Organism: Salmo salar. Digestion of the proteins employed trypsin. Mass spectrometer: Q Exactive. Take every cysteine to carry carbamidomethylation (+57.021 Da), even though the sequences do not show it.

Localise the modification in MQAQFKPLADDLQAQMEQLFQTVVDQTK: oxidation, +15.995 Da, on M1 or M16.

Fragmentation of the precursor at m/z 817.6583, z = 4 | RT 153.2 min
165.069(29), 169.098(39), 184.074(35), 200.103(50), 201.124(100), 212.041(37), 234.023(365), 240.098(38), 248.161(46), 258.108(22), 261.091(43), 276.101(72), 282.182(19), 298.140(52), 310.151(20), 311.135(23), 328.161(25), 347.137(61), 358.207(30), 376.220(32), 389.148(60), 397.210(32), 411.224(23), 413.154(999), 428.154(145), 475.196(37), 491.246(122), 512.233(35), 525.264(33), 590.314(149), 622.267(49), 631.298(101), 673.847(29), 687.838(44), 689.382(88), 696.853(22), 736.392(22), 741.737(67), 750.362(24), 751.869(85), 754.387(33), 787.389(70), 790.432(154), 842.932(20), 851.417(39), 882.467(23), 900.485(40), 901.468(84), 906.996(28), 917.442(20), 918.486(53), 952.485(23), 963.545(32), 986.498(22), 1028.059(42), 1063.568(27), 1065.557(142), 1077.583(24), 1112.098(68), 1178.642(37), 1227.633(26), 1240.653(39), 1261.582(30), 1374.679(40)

A fit to b2 at 276.101, b11++ at 631.298 and b13++ at 751.869 is obtained with M1 and not with M16. Site assignment: M1 (M(ox)QAQFKPLADDLQAQMEQLFQTVVDQTK).

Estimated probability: 99%
Assigned peaks: 248.161 -> y2, 376.220 -> y3, 491.246 -> y4, 590.314 -> y5, 689.382 -> y6, 790.432 -> y7, 918.486 -> y8, 1065.557 -> y9, 1178.642 -> y10, 276.101 -> b2, 347.137 -> b3, 475.196 -> b4, 622.267 -> b5, 750.362 -> b6, 1261.582 -> b11, 631.298 -> b11++, 1374.679 -> b12, 687.838 -> b12++, 751.869 -> b13++, 787.389 -> b14++, 851.417 -> b15++, 358.207 -> y3-H2O, 900.485 -> y8-H2O, 901.468 -> y8-NH3, 282.182 -> internal PLA, 328.161 -> internal QAQ, 389.148 -> internal QME, 397.210 -> internal PLAD, 512.233 -> internal PLADD